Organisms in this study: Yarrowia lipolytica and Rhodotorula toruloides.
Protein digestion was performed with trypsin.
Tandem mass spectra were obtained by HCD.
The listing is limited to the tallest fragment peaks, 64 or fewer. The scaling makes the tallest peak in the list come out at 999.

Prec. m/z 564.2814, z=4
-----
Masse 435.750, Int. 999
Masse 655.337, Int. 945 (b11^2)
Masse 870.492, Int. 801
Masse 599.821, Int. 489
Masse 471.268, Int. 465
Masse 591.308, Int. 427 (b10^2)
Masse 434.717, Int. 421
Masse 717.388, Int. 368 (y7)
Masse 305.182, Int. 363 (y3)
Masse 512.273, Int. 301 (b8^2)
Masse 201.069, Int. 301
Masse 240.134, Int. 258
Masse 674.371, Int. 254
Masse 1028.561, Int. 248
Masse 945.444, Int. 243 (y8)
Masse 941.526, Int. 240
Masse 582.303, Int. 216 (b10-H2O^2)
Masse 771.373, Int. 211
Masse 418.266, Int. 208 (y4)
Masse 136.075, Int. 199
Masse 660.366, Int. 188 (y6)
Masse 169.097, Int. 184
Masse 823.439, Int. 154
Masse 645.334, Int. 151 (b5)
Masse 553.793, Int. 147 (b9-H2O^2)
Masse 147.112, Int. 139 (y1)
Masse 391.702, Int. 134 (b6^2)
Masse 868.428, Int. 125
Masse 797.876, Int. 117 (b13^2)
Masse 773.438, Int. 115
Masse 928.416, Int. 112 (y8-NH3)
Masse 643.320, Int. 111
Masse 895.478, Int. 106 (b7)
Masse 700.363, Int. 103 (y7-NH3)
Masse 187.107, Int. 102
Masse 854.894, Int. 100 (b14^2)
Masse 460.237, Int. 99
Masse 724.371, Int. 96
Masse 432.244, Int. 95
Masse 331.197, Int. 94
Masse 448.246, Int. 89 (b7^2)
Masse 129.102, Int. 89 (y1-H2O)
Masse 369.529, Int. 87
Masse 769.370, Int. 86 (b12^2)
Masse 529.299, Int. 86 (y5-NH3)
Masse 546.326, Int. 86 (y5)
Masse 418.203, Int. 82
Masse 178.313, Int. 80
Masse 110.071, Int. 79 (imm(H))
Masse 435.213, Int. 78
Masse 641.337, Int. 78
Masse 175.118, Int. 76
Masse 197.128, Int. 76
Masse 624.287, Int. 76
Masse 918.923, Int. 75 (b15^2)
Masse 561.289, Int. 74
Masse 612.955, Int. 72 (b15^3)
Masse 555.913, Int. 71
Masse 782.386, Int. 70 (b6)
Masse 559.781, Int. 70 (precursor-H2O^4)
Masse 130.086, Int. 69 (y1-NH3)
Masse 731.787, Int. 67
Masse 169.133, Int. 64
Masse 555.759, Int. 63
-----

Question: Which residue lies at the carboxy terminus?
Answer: Lysine, written K.

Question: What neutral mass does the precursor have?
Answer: The neutral mass is 2253.096 Da, from (m/z − 1.00728) × 4.

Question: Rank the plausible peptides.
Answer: M[Oxidation]REIVHLQTGQC[Nethylmaleimide]GNQIGTK
Est. probability: 0.99
Lower-ranked matches: nothing close
Apparently also in the isolation window: VSAPVLETPSK (2+, m/z 564.32): 187.107 [b2]; 331.197 [y3]; 432.244 [y4]; 561.289 [y5]; 674.371 [y6]; 773.438 [y7]; 870.492 [y8]; 941.526 [y9]; 1028.561 [y10]